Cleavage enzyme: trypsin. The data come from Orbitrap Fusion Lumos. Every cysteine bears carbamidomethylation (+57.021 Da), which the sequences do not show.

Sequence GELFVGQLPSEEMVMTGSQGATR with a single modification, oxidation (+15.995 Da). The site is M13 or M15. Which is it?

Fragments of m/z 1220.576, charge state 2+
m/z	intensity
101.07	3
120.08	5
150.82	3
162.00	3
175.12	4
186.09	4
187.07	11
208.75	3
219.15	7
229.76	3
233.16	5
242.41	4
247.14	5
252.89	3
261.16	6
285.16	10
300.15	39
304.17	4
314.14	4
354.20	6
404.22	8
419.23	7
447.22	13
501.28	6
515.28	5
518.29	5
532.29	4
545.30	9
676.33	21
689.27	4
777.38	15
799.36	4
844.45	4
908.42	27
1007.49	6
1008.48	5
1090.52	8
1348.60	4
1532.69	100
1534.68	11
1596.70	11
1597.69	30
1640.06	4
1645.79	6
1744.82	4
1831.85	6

M13 is the site: GELFVGQLPSEEM(ox)VMTGSQGATR. With the modification on M13 there is a fit to y9 at 908.42 and y10 at 1007.49; with it on M15 there is not.

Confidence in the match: secure
Fragment annotation: 101.07 (Imm-Q) | 120.08 (Imm-F) | 175.12 (y1) | 187.07 (b2) | 285.16 (internal VGQ) | 300.15 (b3) | 304.17 (internal FVG) | 404.22 (y4) | 419.23 (a4) | 447.22 (b4) | 676.33 (y7) | 777.38 (y8) | 844.45 (b8) | 908.42 (y9) | 1007.49 (y10) | 1090.52 (y11-CH4SO) | 1532.69 (y15-CH4SO) | 1596.70 (y15)